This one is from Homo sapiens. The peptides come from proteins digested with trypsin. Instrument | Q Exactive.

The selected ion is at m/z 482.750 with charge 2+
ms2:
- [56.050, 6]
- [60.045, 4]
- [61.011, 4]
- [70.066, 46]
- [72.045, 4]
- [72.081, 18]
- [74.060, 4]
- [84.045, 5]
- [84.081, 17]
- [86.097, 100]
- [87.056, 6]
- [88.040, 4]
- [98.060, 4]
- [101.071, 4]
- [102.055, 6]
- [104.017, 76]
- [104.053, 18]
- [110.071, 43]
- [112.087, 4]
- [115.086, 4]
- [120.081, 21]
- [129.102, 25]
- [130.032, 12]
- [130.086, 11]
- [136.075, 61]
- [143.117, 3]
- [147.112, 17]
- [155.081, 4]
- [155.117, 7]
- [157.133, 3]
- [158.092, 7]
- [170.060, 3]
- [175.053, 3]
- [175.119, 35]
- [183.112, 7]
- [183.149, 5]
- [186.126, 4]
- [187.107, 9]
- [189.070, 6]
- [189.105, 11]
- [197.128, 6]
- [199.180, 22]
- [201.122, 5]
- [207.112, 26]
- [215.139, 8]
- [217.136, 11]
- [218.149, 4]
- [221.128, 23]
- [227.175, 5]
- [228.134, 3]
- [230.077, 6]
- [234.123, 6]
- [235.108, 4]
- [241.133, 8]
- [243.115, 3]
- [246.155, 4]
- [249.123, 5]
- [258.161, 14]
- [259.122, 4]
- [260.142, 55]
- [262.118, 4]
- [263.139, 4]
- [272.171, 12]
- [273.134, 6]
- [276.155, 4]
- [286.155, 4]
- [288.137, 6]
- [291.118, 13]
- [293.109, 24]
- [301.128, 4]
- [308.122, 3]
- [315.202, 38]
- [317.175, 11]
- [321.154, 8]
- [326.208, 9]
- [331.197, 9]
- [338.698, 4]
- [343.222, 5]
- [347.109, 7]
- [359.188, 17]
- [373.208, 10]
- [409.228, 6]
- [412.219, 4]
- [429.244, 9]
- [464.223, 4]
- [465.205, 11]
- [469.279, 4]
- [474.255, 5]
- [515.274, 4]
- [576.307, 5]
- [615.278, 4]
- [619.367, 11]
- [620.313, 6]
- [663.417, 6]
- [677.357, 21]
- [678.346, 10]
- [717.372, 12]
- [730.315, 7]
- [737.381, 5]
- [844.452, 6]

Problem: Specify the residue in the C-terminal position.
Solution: Lysine [K].

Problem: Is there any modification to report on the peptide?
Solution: Yes. On the peptide: propionamide on C1.

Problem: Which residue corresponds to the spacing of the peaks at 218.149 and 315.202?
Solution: They sit 97.053 apart, and that matches proline (P) (residue mass 97.053).

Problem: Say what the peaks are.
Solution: y1+ at 147.112, y2+ at 218.149, y3+ at 315.202, y4+ at 429.244, y5+ at 576.307, y6+ at 677.357, b2+ at 288.137, y1-H2O+ at 129.102, y1-NH3+ at 130.086, y2-NH3+ at 201.122, y4-NH3+ at 412.219, b6-NH3+ at 730.315, a2+ at 260.142, imm(P) at 70.066, imm(T) at 74.060, imm(K-NH3) at 84.081, imm(L/I) at 86.097, imm(N) at 87.056, imm(F) at 120.081

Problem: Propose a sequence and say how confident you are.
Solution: C(pam)LTFNPAK (0.99)